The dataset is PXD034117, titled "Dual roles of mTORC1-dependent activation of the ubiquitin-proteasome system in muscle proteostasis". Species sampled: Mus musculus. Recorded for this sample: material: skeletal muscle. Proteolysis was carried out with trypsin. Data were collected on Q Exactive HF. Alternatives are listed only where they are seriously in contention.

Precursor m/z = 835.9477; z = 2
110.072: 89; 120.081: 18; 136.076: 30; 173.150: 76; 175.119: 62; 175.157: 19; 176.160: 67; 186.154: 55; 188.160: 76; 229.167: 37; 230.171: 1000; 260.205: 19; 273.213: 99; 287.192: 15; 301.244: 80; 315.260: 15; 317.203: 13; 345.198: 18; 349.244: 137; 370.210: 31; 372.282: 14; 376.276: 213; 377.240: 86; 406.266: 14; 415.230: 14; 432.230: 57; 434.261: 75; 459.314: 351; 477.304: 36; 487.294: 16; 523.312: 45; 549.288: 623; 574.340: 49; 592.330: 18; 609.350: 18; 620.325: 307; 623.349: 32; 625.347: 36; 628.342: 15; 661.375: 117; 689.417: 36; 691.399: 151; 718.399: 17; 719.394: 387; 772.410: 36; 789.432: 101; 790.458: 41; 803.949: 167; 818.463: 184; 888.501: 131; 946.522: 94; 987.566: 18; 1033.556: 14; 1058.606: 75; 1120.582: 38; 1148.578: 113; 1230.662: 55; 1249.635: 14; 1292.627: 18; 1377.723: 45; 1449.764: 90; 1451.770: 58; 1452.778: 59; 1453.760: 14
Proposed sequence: [TMT6plex]-FGDAVVQSDM[Oxidation]K[TMT6plex], near certain, 99%
Modified residues: a TMT 6/10/11-plex tag on the N-terminus, oxidation on M10 and a TMT 6/10/11-plex tag on K11; Chemical formula: C67[13C]8H121N15[15N]2O23S; Calculated monoisotopic mass: 1669.8751 Da; Precursor mass error: +3.4 ppm; Backbone bonds with an ion: 10 of 10; Neutral mass: 1669.881 Da; Residues the ladder does not order: none
Fragment assignments:
110.072: 89 = n/a; 120.081: 18 = imm(F); 136.076: 30 = n/a; 173.150: 76 = n/a; 175.119: 62 = n/a; 175.157: 19 = n/a; 176.160: 67 = n/a; 186.154: 55 = n/a; 188.160: 76 = n/a; 229.167: 37 = n/a; 230.171: 1000 = intact tag; 260.205: 19 = n/a; 273.213: 99 = n/a; 287.192: 15 = n/a; 301.244: 80 = n/a; 315.260: 15 = n/a; 317.203: 13 = n/a; 345.198: 18 = n/a; 349.244: 137 = a1; 370.210: 31 = n/a; 372.282: 14 = n/a; 376.276: 213 = y1; 377.240: 86 = b1; 406.266: 14 = a2; 415.230: 14 = n/a; 432.230: 57 = n/a; 434.261: 75 = b2; 459.314: 351 = y2-CH4SO; 477.304: 36 = n/a; 487.294: 16 = n/a; 523.312: 45 = y2; 549.288: 623 = b3; 574.340: 49 = y3-CH4SO; 592.330: 18 = a4; 609.350: 18 = n/a; 620.325: 307 = b4; 623.349: 32 = n/a; 625.347: 36 = n/a; 628.342: 15 = n/a; 661.375: 117 = y4-CH4SO; 689.417: 36 = n/a; 691.399: 151 = a5; 718.399: 17 = n/a; 719.394: 387 = b5; 772.410: 36 = n/a; 789.432: 101 = y5-CH4SO; 790.458: 41 = n/a; 803.949: 167 = precursor-CH4SO²⁺; 818.463: 184 = b6; 888.501: 131 = y6-CH4SO; 946.522: 94 = b7; 987.566: 18 = y7-CH4SO; 1033.556: 14 = b8; 1058.606: 75 = y8-CH4SO; 1120.582: 38 = a9; 1148.578: 113 = b9; 1230.662: 55 = y10-CH4SO; 1249.635: 14 = n/a; 1292.627: 18 = n/a; 1377.723: 45 = n/a; 1449.764: 90 = n/a; 1451.770: 58 = n/a; 1452.778: 59 = n/a; 1453.760: 14 = n/a